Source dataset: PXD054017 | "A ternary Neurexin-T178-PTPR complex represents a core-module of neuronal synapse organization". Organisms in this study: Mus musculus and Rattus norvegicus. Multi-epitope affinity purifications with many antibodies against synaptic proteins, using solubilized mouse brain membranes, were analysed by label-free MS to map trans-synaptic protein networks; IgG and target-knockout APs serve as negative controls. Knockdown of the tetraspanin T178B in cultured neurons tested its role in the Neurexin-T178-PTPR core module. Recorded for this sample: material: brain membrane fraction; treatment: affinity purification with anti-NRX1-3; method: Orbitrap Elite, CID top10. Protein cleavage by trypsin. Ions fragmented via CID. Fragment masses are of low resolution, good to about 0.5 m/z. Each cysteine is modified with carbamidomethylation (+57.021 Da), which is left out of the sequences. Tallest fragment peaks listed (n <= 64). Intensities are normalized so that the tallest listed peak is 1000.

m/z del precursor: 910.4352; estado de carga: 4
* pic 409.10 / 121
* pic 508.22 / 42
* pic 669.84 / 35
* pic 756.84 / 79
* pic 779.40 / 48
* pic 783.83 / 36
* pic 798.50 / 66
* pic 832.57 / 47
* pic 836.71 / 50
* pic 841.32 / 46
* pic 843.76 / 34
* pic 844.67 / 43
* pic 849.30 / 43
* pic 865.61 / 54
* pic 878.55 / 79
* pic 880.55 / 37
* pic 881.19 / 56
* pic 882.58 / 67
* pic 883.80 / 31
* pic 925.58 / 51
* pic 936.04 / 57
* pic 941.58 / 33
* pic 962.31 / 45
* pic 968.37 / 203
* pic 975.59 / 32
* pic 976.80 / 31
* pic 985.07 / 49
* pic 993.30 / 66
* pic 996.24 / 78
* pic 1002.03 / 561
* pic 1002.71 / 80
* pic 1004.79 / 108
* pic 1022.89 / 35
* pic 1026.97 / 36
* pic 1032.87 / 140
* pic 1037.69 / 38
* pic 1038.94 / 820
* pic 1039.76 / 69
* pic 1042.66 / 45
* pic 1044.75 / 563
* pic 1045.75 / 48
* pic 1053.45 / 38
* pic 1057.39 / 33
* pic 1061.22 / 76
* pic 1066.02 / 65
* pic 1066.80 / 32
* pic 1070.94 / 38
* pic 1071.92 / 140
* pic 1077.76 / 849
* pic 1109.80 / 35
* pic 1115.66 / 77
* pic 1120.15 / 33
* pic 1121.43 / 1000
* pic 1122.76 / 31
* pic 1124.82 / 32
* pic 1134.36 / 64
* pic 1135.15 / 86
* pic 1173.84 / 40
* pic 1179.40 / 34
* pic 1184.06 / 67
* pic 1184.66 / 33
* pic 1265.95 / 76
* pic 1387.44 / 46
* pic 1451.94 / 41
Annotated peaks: 882.58 y_8 | 1042.66 y_9 +C | 936.04 y_17^2 | 1004.79 y_18^2 +H | 1184.06 y_21^2 +VFI | 1451.94 y_25^2 | 968.37 y_25^3 | 1002.03 y_26^3 +T | 1044.75 y_27^3 +Q | 1077.76 y_28^3 +V | 1121.43 y_29^3 +M | 409.10 b_3 +NYM | 508.22 b_4 +V | 985.07 b_16^2 | 849.30 b_7-17 | 1032.87 b_17-18^2 or b_17-17^2 | 1071.92 y_28-18^3 or y_28-17^3
Proposed sequence: NYMVQTEDQYVFIHEALLEAAMCGHTEVLAR
Match confidence: 99%
Mods: only the fixed ones
Calculated mass: 3637.7004 Da
Explained intensity: 57%
Cleavages seen: 11 of 30